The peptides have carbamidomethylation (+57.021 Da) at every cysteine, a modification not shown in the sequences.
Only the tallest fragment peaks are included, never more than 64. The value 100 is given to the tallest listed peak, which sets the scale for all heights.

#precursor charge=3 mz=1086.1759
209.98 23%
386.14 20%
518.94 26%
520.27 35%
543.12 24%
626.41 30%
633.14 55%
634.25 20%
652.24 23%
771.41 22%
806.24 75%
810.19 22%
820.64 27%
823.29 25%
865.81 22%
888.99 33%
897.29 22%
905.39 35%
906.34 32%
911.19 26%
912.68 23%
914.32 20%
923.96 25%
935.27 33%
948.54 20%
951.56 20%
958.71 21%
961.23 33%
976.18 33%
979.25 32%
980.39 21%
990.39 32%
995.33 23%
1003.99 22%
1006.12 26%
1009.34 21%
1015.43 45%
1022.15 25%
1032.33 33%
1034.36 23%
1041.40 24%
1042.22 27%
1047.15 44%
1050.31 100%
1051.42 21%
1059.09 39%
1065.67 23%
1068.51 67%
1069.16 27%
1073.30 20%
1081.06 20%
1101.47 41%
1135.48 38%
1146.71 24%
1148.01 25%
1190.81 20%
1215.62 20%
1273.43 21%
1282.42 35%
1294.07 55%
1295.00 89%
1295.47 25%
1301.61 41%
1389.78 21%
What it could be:
#1 RGSDELLSGSVLSSPNSNM(ox)SSMVVTANGNDSK: 0.75
#2 RGSDELLSGSVLSSPNSNMSSM(ox)VVTANGNDSK: 0.15
Too few site-determining ions to place the modification firmly.
Measured neutral mass: 3255.506 Da
Peak assignments for the first candidate: 520.27 (y5), 634.25 (y6), 806.24 (y8), 905.39 (y9), 1135.48 (y11), 935.27 (y18^2+), 1022.15 (y20^2+), 771.41 (b7), 386.14 (b7^2+), 1101.47 (b11), 1301.61 (b13), 897.29 (b9-H2O)

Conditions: Biological source: Homo sapiens. Digestion: trypsin. Tandem mass spectra were obtained on Orbitrap Fusion Lumos by means of HCD fragmentation. Fragments were measured at unit resolution, so match them within 0.5 m/z.